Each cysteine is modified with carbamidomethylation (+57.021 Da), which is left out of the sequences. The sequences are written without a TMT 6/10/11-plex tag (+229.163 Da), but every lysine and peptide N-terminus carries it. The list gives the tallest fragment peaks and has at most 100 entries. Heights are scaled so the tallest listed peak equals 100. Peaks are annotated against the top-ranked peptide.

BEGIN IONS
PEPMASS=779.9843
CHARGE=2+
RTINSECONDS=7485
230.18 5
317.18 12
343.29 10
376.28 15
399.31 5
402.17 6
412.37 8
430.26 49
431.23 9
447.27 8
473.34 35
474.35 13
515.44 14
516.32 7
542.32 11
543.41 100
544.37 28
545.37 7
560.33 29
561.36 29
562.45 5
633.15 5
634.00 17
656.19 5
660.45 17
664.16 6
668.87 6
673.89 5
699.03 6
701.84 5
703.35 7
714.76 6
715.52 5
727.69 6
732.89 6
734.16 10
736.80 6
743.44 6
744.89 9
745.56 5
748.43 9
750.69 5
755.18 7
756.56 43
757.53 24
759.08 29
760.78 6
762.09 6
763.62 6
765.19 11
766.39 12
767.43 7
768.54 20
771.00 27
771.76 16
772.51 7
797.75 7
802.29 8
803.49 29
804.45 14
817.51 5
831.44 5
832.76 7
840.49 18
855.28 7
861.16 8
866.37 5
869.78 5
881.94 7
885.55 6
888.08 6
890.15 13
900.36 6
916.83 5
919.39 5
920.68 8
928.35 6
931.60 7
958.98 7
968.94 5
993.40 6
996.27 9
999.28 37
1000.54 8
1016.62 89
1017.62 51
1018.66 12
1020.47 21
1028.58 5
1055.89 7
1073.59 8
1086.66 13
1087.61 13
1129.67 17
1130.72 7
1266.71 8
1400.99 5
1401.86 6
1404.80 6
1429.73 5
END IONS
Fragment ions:
m/z 376.28: y1
m/z 473.34: y2
m/z 560.33: y3
m/z 756.56: y5
m/z 1016.62: y7
m/z 1129.67: y8
m/z 317.18: b1
m/z 430.26: b2
m/z 543.41: b3
m/z 803.49: b5
m/z 1086.66: b8
m/z 542.32: y3-H2O
m/z 412.37: b2-H2O
m/z 515.44: a3
m/z 771.00: parent-H2O++
m/z 431.23: b2 iso1
m/z 474.35: y2 iso1
m/z 544.37: b3 iso1
m/z 757.53: y5 iso1
m/z 804.45: b5 iso1
m/z 1017.62: y7 iso1
m/z 1130.72: y8 iso1
Call: SILPYPVSPK (99%)
Modified residues: only the fixed ones
Elemental formula: C69[13C]8H125N13[15N]2O18
Theoretical neutral mass: 1557.9536 Da
Mass error: +0.3 ppm
Explained intensity: 48%
Species: Homo sapiens
Stretches of unproven order: P4-Y5, P6-V7

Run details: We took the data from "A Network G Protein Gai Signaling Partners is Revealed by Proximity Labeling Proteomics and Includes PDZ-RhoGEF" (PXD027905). The sample material stems from Homo sapiens. The protease used was trypsin. The peptide ions were fragmented by CID; the mass spectrometer was Orbitrap Fusion. MS2 resolution: low (0.5 m/z tolerance).